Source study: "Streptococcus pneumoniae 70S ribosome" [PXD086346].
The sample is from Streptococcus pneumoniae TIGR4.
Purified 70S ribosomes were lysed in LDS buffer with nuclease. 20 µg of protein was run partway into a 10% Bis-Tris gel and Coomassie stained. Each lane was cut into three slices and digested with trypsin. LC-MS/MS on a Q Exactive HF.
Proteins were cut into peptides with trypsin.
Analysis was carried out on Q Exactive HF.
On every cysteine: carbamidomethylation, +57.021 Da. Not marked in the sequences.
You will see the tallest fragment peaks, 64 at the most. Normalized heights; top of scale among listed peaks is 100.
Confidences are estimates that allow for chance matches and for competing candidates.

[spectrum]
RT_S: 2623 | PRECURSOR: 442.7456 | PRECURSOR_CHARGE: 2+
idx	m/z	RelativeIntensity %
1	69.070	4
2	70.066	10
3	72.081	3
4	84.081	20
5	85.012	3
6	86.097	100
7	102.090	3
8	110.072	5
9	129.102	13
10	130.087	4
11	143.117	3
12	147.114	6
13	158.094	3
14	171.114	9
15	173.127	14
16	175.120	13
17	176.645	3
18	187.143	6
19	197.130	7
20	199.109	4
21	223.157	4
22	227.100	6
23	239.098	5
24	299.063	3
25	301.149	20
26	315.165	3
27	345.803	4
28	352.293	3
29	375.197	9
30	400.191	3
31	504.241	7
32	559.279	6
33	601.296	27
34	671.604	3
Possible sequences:
1. IGIPEAER (0.99)
Elemental formula: C38H65N11O13; Error: +0.4 ppm; Bond coverage: 5 of 7
Matched peaks: imm. P 70.07 | imm. L/I 86.10 | a2 143.12 | y1-17 158.09 | b2 171.11 | y1 175.12 | y5^2+ 301.15 | y3 375.20 | y4 504.24 | y5 601.30